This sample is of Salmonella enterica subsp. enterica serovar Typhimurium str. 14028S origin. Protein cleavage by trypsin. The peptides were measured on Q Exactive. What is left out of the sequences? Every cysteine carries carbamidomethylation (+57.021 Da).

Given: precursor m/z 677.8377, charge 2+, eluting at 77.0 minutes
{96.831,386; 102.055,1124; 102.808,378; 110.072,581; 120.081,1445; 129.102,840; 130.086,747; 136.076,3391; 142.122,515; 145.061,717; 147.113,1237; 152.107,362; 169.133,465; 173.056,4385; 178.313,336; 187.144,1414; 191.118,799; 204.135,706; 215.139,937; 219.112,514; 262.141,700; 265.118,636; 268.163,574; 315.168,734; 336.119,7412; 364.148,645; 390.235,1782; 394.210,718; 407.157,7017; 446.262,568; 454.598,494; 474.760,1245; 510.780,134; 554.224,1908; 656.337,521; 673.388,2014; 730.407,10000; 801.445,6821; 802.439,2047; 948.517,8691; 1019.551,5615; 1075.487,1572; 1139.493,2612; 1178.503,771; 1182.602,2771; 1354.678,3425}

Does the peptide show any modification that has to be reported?
Yes. To be listed: carbamylation on the N-terminus.

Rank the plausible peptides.
[Carbamyl]-EYAFAGPSVKDK (very likely)

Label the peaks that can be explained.
immonium E: 102.06
immonium F: 120.08
y1-18: 129.10
y1-17: 130.09
immonium Y: 136.08
a1: 145.06
y1: 147.11
b1: 173.06
int(AF-28): 191.12
int(AF): 219.11
y2: 262.14
b2: 336.12
y3: 390.24
b3: 407.16
y9^2: 474.76
b4: 554.22
y6: 673.39
y7: 730.41
y8: 801.45
y9: 948.52
y10: 1019.55

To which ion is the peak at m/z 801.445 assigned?
The peak at m/z 801.445 comes from y8, that is, the last 8 residues (AGPSVKDK), charge 1+.

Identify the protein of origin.
Lysine/arginine/ornithine-binding periplasmic protein (argT, P02911, Salmonella typhimurium), residues 199 to 210; it is shared, with other genes numbering 8.